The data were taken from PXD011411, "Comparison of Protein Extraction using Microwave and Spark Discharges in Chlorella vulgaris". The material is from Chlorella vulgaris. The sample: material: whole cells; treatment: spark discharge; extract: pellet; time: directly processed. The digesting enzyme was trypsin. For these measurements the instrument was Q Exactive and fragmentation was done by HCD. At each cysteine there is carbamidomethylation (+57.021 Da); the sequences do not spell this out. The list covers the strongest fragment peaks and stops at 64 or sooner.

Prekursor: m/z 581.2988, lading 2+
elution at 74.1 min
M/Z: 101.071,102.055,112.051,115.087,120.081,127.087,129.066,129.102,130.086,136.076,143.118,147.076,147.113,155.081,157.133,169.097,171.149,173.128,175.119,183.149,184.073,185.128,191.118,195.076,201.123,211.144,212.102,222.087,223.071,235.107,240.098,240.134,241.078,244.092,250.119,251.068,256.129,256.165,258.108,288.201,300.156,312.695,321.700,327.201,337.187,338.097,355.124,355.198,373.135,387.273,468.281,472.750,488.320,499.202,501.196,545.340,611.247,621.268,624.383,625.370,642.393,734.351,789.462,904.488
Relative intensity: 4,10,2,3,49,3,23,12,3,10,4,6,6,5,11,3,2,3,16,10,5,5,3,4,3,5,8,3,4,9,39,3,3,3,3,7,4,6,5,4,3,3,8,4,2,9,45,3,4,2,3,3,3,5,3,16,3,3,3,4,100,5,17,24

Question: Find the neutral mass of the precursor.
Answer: The calculation (m/z − 1.00728) × 2 returns 1160.583 Da.

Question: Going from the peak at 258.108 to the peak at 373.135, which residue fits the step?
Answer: Gap of 115.027 observed, consistent with residue mass 115.027 for aspartate (D).

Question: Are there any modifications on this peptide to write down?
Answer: No.

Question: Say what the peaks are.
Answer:
ion	m/z
y1	175.119
y2	288.201
y3	387.273
y4	488.320
y5	545.340
y6	642.393
y6++	321.700
y7	789.462
y8	904.488
b2	258.108
b3	373.135
y6-H2O	624.383
y6-NH3	625.370
y6-H2O++	312.695
b2-H2O	240.098
b2-NH3	241.078
b3-H2O	355.124
a1	102.055
internal-PG-CO	127.087
internal-PG	155.081
internal-TV-CO	173.128
internal-TV	201.123
internal-QD	244.092
internal-PGT	256.129
internal-PGTV	355.198
internal-PGTVL	468.281
immonium Q	101.071
immonium F	120.081

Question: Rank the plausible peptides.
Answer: EQDFPGTVLR
Probability correct: 99%
Close rivals: none in contention

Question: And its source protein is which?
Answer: PsbP C-terminal domain-containing protein (D9Q98_003781, A0A9D4YXG9), residues 100 to 109.

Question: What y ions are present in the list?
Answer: y1, y2, y3, y4, y5, y6, y7 and y8.

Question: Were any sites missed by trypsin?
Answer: No site was missed.

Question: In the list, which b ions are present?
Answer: b2 and b3.